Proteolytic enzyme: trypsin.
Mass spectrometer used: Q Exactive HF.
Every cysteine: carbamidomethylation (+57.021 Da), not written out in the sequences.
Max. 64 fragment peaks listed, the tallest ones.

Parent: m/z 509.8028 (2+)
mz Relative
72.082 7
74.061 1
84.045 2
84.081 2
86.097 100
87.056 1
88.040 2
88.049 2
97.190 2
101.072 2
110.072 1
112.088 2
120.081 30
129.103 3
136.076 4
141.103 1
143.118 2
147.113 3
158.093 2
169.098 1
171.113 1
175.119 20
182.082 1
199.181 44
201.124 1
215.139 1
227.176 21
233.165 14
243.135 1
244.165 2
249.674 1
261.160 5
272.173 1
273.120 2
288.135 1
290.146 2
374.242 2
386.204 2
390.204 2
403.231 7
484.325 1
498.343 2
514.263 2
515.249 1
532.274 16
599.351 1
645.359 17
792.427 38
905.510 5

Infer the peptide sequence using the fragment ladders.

The precursor ion (m/z 509.8028, charge 2+) has a neutral mass of 1017.591 Da.

y ions: C-terminus first, starting mass water plus a proton (19.018):
y1 175.119: +156.101 = R
y2 290.146: +115.027 = D
y3 403.231: +113.085 = L/I
y4 532.274: +129.043 = E
y5 645.359: +113.085 = L/I
y6 792.427: +147.068 = F
y7 905.510: +113.083 = L/I
What remains between the final y ion and the whole peptide (MH+)? 113.09 = L/I

b series, read from the N-terminus, beginning at a proton (1.007):
b2 227.176: +226.169 = tentatively L/I + L/I
b3 374.242: +147.066 = F

For the matched peptide, LLFIELDR, the calculated mass is 1017.586 Da. Note that the steps do not separate L from I.

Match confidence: very high
Matched peaks:
- 84.045: immonium E-H2O
- 86.097: immonium L/I
- 88.040: immonium D
- 112.088: immonium R-NH3
- 120.081: immonium F
- 158.093: y1-NH3
- 175.119: y1
- 199.181: a2
- 215.139: int. IE-CO
- 227.176: b2
- 233.165: int. LF-CO
- 243.135: int. IE
- 261.160: int. LF
- 273.120: y2-NH3
- 290.146: y2
- 374.242: b3
- 386.204: y3-NH3
- 390.204: int. FIE
- 403.231: y3
- 514.263: y4-H2O
- 515.249: y4-NH3
- 532.274: y4
- 645.359: y5
- 792.427: y6
- 905.510: y7